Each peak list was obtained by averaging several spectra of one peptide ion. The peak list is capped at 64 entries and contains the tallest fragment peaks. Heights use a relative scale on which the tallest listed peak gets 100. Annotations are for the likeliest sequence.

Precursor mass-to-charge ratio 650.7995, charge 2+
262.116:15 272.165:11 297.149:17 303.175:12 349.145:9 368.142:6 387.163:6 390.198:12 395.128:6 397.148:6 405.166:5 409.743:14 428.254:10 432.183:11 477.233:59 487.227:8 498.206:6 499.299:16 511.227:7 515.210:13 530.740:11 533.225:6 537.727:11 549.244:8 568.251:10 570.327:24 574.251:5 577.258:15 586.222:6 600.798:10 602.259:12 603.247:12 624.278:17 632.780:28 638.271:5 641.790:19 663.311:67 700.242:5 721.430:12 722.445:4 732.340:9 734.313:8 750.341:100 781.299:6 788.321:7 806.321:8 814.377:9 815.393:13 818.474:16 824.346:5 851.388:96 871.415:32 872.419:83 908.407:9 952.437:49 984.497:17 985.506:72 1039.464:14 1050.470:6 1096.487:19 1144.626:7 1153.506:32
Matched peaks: b(3) = 262.116, y(3) = 303.175, b(4) = 349.145, b(5)-H2O = 432.183, y(5) = 477.233, y(10)-H2O++ = 511.227, b(6)-H2O = 533.225, y(12)-H2O++ = 568.251, y(12)++ = 577.258, b(7) = 638.271, precursor-H2O++ = 641.790, y(6) = 663.311, y(7) = 750.341, b(8) = 824.346, y(8) = 851.388, y(9) = 952.437, y(10) = 1039.464, y(11) = 1096.487, y(12) = 1153.506
Interpretation: FGGSTTSWSSAGR
Confidence: confident
PTMs: none
Theoretical neutral mass: 1299.5844 Da
Intensity explained: 48%
Backbone bonds with an ion: 9 of 12
Stretches of unproven order: A11-R13

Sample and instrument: The sample is from Zea mays. How were the ions fragmented? By CID.